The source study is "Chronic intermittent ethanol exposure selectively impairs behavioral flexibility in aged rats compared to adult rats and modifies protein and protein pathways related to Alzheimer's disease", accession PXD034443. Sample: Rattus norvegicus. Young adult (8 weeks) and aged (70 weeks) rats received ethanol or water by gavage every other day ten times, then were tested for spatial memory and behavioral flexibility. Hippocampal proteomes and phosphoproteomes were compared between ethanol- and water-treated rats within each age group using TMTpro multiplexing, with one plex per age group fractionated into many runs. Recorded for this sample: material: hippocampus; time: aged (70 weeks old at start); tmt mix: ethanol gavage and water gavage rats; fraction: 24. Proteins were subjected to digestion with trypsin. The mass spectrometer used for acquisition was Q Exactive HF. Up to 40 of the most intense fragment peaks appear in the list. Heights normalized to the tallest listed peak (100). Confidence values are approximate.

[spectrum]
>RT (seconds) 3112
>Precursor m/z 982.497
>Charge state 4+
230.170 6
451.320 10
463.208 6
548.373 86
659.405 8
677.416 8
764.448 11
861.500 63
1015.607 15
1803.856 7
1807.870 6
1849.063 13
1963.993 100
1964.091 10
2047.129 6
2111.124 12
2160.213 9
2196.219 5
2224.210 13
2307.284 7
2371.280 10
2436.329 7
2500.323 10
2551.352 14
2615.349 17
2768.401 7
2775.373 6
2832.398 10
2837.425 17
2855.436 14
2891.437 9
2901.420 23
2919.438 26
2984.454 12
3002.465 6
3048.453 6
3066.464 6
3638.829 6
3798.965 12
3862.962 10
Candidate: (+304.21)-YK(+304.21)DSAQK(+304.21)DDM(+15.99)IFEDC(+57.02)GSM(+15.99)PSEPK(+304.21)
Probability correct: 99%
Mods: a TMTpro tag on the N-terminus, a TMTpro tag on K2, a TMTpro tag on K7, oxidation on M10, carbamidomethylation on C15, oxidation on M18 and a TMTpro tag on K23
Molecular formula: C144[13C]28H272N32[15N]8O56S3
Bonds covered: 16 of 22
Source protein: Sodium/potassium-transporting ATPase subunit beta-1 (Atp1b1, P07340)
Fragment ions:
451.320  y1
548.373  y2
659.405  y3-H2O
677.416  y3
764.448  y4
861.500  y5
1015.607  b3
1849.063  b8
1963.993  p++
1964.091  b9
2047.129  b10-CH4SO
2111.124  b10
2160.213  b11-CH4SO
2196.219  a11
2224.210  b11
2307.284  b12-CH4SO
2371.280  b12
2436.329  b13-CH4SO
2500.323  b13
2551.352  b14-CH4SO
2615.349  b14
2768.401  b16-CH4SO
2775.373  b15
2832.398  b16
2855.436  b17-CH4SO
2891.437  a17
2901.420  b17-H2O
2919.438  b17
3002.465  b18-CH4SO
3048.453  b18-H2O
3066.464  b18